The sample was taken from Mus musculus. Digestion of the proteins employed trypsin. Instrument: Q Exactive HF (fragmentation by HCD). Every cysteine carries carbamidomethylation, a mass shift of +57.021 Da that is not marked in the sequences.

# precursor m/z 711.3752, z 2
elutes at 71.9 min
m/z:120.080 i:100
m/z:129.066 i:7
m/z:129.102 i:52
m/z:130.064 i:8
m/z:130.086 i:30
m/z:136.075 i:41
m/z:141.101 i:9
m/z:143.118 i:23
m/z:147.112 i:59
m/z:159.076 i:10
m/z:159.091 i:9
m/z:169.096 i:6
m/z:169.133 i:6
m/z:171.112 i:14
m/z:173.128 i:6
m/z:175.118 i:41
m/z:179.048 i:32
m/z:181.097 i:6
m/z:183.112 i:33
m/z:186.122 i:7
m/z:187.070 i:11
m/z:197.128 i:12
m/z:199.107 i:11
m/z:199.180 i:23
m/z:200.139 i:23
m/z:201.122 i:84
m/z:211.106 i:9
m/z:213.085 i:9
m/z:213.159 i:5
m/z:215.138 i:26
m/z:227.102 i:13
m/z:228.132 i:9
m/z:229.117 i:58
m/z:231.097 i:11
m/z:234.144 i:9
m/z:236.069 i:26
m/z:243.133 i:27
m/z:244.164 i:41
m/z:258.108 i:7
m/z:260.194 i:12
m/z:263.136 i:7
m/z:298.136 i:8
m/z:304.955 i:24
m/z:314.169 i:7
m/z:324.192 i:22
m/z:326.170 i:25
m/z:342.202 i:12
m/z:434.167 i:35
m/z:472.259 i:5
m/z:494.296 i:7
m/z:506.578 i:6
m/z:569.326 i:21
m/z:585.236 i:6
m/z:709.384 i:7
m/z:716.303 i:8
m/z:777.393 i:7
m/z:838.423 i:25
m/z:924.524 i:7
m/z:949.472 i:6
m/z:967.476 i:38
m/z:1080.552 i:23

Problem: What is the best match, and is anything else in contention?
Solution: EVLLEETNSFLK
Estimated confidence: near certain

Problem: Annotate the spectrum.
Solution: immonium F = 120.080, y1-H2O = 129.102, y1-NH3 = 130.086, y1 = 147.112, a2 = 201.122, b2-H2O = 211.106, b2 = 229.117, y2 = 260.194, b3-H2O = 324.192, b3 = 342.202, y4 = 494.296, y6 = 709.384, y7 = 838.423, y8-H2O = 949.472, y8 = 967.476, y9 = 1080.552

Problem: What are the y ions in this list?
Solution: y1, y2, y4, y6, y7, y8 and y9.

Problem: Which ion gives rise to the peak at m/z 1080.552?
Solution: That peak, m/z 1080.552, is y9: the last 9 residues (LEETNSFLK), charge 1+.